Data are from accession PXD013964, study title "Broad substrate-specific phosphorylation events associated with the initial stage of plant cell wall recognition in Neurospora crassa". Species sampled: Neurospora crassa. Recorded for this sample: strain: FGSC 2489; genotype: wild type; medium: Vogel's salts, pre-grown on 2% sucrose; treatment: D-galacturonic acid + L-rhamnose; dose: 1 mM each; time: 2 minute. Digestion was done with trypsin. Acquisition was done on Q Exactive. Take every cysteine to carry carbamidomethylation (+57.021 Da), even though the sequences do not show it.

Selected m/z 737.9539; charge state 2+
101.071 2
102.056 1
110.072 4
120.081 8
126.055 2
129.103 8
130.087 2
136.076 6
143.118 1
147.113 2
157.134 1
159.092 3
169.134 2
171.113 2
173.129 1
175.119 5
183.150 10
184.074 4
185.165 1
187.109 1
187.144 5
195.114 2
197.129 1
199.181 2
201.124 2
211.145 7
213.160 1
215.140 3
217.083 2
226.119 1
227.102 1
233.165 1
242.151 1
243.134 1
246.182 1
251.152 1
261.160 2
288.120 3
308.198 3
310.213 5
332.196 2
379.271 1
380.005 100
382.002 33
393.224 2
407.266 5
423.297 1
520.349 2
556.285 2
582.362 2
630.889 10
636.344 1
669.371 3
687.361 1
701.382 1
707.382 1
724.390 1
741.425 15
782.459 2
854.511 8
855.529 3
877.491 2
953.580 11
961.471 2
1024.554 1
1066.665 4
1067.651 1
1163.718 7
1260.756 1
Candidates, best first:
1) TLPPIVLPNEIIR, 0.99
Cleavages seen: 7 of 12 | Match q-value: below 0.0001 | Protein match: Phospho-2-dehydro-3-deoxyheptonate aldolase (aro-8, P80576) | Position in protein: 43-55 | Taxon: Neurospora crassa
Peaks accounted for: immonium E (102.056), y1 (175.119), a2 (187.144), b2-H2O (197.129), b2 (215.140), LPP internal (308.198), PIV internal (310.213), PPIV internal (407.266), PIVL internal (423.297), PPIVL internal (520.349), y10 2+ (582.362), y11 2+ (630.889), y6 (741.425), y7 (854.511), y8 (953.580), y9 (1066.665), y10 (1163.718)